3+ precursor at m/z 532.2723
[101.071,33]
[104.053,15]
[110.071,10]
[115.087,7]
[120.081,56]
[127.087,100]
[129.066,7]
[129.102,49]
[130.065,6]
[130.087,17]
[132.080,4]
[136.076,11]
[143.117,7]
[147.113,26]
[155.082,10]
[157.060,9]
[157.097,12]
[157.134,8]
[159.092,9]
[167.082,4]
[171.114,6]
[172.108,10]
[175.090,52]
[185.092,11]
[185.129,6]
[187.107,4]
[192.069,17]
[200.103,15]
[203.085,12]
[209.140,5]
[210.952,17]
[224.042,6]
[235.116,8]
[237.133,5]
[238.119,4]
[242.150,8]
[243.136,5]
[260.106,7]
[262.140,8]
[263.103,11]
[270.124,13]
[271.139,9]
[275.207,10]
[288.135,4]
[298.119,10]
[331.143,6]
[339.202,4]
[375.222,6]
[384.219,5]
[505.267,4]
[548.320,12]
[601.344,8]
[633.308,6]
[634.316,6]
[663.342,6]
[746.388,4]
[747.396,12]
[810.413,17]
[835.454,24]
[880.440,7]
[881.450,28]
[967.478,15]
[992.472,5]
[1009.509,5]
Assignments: 147.113 (y1), 275.207 (y2), 548.320 (y4), 663.342 (y5), 810.413 (y6), 881.450 (y7), 1009.509 (y8), 203.085 (b2), 331.143 (b3), 129.102 (y1-H2O), 130.087 (y1-NH3), 992.472 (y8-NH3), 175.090 (a2), 271.139 (internal QAA), 101.071 (immonium Q), 104.053 (immonium M), 120.081 (immonium F), 159.092 (immonium W)
Proposed peptide: AMQAALQAFDSWKK (very strong, 99%)
Matched intensity: 44% | Bonds covered: 9 of 13 | Neutral mass: 1593.795 Da | Residues the ladder does not order: A1-M2, A4-L6, S11-W12

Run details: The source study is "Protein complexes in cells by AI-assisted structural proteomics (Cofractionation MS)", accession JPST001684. Sample source (organism): Bacillus subtilis subsp. subtilis str. 168. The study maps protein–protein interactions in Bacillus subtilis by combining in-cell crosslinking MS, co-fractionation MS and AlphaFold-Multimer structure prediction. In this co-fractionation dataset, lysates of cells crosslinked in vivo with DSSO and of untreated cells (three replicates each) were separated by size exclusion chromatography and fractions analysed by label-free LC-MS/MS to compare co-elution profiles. Sample conditions: strain: 168. Cleavage enzyme: trypsin. Instrument for these spectra: Q Exactive.